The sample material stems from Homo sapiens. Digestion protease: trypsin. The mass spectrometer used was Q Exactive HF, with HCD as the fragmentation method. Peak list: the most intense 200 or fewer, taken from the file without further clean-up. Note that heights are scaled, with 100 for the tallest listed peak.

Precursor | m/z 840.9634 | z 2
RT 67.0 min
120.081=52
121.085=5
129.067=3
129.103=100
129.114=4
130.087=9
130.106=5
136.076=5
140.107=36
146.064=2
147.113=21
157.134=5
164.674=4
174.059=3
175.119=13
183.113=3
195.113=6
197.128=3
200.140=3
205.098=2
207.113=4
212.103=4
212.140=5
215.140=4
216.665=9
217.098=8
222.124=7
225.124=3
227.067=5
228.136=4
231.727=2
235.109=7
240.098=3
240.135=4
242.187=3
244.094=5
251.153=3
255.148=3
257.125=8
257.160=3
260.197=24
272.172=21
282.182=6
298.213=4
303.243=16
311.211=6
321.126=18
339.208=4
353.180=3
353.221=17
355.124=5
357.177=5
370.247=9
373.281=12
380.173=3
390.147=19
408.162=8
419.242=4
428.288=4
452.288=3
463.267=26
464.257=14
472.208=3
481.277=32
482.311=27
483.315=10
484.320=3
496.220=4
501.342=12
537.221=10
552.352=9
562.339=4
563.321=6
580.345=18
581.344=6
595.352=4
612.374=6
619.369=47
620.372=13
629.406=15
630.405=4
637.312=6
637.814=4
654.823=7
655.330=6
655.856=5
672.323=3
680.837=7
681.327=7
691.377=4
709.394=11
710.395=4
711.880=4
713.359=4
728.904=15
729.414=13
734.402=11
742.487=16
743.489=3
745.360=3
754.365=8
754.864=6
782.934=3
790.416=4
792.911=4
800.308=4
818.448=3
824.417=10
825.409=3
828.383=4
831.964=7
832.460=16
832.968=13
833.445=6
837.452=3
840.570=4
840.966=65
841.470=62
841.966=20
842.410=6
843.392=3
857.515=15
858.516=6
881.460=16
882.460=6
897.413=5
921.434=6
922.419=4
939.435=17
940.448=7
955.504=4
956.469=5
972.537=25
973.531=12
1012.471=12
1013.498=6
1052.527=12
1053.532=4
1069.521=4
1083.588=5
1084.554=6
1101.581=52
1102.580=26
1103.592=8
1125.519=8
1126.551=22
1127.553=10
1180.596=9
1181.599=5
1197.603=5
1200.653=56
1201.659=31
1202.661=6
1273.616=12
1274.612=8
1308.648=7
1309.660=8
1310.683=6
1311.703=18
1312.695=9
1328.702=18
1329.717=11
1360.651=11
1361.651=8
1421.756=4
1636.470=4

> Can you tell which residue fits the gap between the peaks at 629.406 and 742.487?
A gap of 113.081 fits leucine or isoleucine (L/I), residue mass 113.084.

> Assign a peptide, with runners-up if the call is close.
[Gln->pyro-Glu]-QIKQVEDDIQQLLK
Match confidence: 99%

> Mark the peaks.
y(1) +K (147.113), y(2) +L (260.197), y(3) +L (373.281), y(4) +Q (501.342), y(5) +Q (629.406), y(6) +I (742.487), y(7) +D (857.515), y(8) +D (972.537), y(9) +E (1101.581), y(10) +V (1200.653), y(11) +Q (1328.702), y(12)++ +K (728.904), b(2) +[Gln->pyro-Glu]-QI (225.124), b(3) +K (353.221), b(4) +Q (481.277), b(5) +V (580.345), b(6) +E (709.394), b(7) +D (824.417), b(8) +D (939.435), b(9) +I (1052.527), b(10) +Q (1180.596), b(11) +Q (1308.648), b(11)++ (654.823), y(1)-H2O (129.103), y(1)-NH3 (130.087), y(2)-H2O (242.187), y(5)-NH3 (612.374), y(8)-NH3 (955.504), y(9)-H2O (1083.588), y(9)-NH3 (1084.554), y(11)-H2O (1310.683), y(11)-NH3 (1311.703), y(11)-H2O++ (655.856), b(2)-H2O (207.113), b(4)-H2O (463.267), b(4)-NH3 (464.257), b(5)-H2O (562.339), b(5)-NH3 (563.321), b(6)-H2O (691.377), b(8)-H2O (921.434), b(8)-NH3 (922.419), a(2) (197.128), a(5) (552.352), parent-H2O++ (831.964), parent-NH3++ (832.460), parent++ (840.966), int QV-CO (200.140), int QV (228.136), int QQ (257.125), int KQ (257.160), int QVE (357.177), int IKQ (370.247), int QVED (472.208), y(1)-H2O 13C (130.106), b(5) 13C (581.344), y(5) 13C (630.405), b(11)++ 13C (655.330), b(6) 13C (710.395), y(6) 13C (743.489), parent-NH3++ 13C (832.968), parent++ 13C (841.470), parent++ 13C2 (841.966), y(7) 13C (858.516), b(9) 13C (1053.532), y(9) 13C (1102.580), y(9) 13C2 (1103.592), b(10) 13C (1181.599), y(10) 13C (1201.659), y(10) 13C2 (1202.661), b(11) 13C (1309.660), y(11)-NH3 13C (1312.695)

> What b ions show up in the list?
b2, b3, b4, b5, b6, b7, b8, b9, b10 and b11.